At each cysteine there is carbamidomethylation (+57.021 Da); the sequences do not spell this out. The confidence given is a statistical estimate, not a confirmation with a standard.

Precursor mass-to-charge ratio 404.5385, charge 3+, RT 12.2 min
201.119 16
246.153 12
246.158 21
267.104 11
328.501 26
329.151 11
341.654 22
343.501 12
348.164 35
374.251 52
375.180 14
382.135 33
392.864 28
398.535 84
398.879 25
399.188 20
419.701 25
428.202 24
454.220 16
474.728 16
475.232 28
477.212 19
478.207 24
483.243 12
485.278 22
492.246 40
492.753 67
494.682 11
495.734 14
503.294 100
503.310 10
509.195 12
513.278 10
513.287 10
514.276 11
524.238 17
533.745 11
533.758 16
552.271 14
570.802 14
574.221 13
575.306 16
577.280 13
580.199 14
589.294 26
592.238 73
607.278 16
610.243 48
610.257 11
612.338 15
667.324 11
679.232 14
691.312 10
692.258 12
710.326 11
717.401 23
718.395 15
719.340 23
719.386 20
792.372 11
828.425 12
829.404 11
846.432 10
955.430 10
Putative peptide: EVHEDVEARK
Confidence in the match: 99%
Monoisotopic mass: 1210.5942 Da | Matched intensity: 46% | Backbone bonds with an ion: 6 of 9 | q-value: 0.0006 | From protein: NFACT RNA-binding domain-containing protein (NEF87_002728, A0ABY6HSW5) | Protein positions: 454-463 | Species: Candidatus Lokiarchaeum | Stretches of unproven order: E1-V2, A8-K10
Peaks accounted for:
- 201.119: a2
- 328.501: y8+++
- 348.164: b3-H2O
- 374.251: y3
- 382.135: internal HED
- 398.535: precursor-H2O+++
- 477.212: b4-H2O
- 483.243: y8-H2O++
- 485.278: y4-H2O
- 492.246: y8++
- 503.294: y4
- 524.238: b9-H2O++
- 592.238: b5-H2O
- 610.243: b5
- 691.312: b6-H2O
- 717.401: y6
- 828.425: y7-H2O
- 829.404: y7-NH3
- 846.432: y7

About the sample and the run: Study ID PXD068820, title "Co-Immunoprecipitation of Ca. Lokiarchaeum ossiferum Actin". The sample under study is from Candidatus Lokiarchaeum ossiferum. Sample details: material: formaldehyde-crosslinked cell lysate; treatment: anti-Lokiactin antibody pull-down; extract: immunoprecipitation, on-bead digest. The digest was prepared with trypsin. Spectra from timsTOF HT.